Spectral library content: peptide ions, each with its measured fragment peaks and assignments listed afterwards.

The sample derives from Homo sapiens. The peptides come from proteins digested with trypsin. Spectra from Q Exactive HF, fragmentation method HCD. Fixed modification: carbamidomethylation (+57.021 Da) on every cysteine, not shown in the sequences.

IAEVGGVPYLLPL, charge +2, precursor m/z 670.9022
pic 1114.631 intensité 18;
pic 1001.560 intensité 36;
pic 1000.548 intensité 20;
pic 990.502 intensité 35;
pic 972.540 intensité 26;
pic 900.499 intensité 20;
pic 887.459 intensité 18;
pic 886.475 intensité 42 b9;
pic 859.481 intensité 20;
pic 843.443 intensité 24;
pic 815.450 intensité 27;
pic 803.445 intensité 23;
pic 800.453 intensité 19;
pic 730.440 intensité 20;
pic 715.394 intensité 32;
pic 687.373 intensité 20;
pic 664.333 intensité 17;
pic 653.355 intensité 21;
pic 652.364 intensité 28;
pic 627.366 intensité 28;
pic 626.353 intensité 80 b7;
pic 608.338 intensité 19 b7-18;
pic 602.316 intensité 37;
pic 601.348 intensité 26;
pic 600.375 intensité 24;
pic 598.349 intensité 46;
pic 581.333 intensité 25;
pic 558.334 intensité 26;
pic 527.286 intensité 52 b6;
pic 513.271 intensité 62;
pic 509.280 intensité 19 b6-18;
pic 487.301 intensité 83;
pic 468.252 intensité 18;
pic 459.304 intensité 50;
pic 424.217 intensité 18;
pic 414.209 intensité 28;
pic 413.240 intensité 18 b4;
pic 374.210 intensité 156 internal PYL;
pic 368.216 intensité 20;
pic 352.258 intensité 27;
pic 342.245 intensité 43 y3;
pic 327.207 intensité 18;
pic 324.266 intensité 27;
pic 314.175 intensité 41 b3;
pic 313.191 intensité 17 internal VGGV;
pic 300.159 intensité 27 internal AEV;
pic 261.123 intensité 56 internal PY;
pic 243.136 intensité 31;
pic 233.129 intensité 17 internal PY-28;
pic 229.156 intensité 999 y2;
pic 227.176 intensité 17 internal LL;
pic 219.174 intensité 32;
pic 215.138 intensité 18;
pic 211.145 intensité 30 y2-18;
pic 201.124 intensité 33;
pic 199.182 intensité 19 internal LL-28;
pic 185.130 intensité 52 b2;
pic 183.151 intensité 26;
pic 175.119 intensité 39;
pic 157.135 intensité 22 a2;
pic 147.114 intensité 22;
pic 136.076 intensité 34 Y immonium;
pic 129.103 intensité 18;
pic 120.081 intensité 76
Confidence in the match: firm, 99%